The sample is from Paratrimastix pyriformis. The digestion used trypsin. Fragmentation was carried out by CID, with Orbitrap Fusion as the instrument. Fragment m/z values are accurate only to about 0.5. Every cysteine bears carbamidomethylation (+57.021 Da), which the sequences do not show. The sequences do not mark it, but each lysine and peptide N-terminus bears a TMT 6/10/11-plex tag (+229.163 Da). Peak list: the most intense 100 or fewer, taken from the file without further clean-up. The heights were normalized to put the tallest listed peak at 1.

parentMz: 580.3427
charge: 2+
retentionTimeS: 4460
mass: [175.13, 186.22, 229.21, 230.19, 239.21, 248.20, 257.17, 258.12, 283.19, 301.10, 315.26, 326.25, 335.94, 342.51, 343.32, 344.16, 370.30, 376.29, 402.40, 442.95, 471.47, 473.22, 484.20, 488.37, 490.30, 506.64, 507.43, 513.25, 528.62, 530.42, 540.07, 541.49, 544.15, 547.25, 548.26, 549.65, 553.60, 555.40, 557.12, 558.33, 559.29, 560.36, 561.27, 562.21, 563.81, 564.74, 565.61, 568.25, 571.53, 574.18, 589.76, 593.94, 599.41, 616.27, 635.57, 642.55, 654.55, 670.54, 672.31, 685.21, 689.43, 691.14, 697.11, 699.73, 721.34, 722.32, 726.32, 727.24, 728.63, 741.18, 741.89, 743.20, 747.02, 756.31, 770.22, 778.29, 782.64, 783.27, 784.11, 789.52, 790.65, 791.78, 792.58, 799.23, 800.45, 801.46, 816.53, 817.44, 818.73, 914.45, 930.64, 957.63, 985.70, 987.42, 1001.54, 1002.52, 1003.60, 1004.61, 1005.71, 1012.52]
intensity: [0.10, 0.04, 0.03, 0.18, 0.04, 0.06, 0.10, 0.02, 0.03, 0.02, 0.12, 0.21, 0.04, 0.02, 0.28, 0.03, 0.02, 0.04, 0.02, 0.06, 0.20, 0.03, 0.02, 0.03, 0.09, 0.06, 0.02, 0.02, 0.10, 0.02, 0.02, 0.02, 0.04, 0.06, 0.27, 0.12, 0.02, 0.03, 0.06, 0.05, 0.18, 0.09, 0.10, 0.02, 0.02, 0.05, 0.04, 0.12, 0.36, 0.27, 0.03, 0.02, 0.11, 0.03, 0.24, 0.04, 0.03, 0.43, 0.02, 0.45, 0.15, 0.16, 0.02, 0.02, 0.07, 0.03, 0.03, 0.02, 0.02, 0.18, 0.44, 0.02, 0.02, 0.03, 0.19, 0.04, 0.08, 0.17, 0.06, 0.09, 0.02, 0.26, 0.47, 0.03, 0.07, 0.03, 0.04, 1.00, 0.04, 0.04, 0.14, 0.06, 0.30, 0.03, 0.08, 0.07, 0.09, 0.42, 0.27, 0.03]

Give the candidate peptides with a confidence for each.
LQQAFPAR (firm)

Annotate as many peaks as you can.
175.13 y1, 229.21 y2-NH3, 315.26 a1, 326.25 y3-NH3, 343.32 y3 or b1, 471.47 b2, 490.30 y4, 561.27 y5, 562.21 y5+i, 599.41 b3, 670.54 b4, 689.43 y6, 789.52 a5, 817.44 y7, 985.70 b7

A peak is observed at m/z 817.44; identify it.
m/z 817.44 is labelled y7, which refers to the last 7 residues (QQAFPAR), charge 1+.

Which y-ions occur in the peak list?
y1, y4, y5, y6 and y7.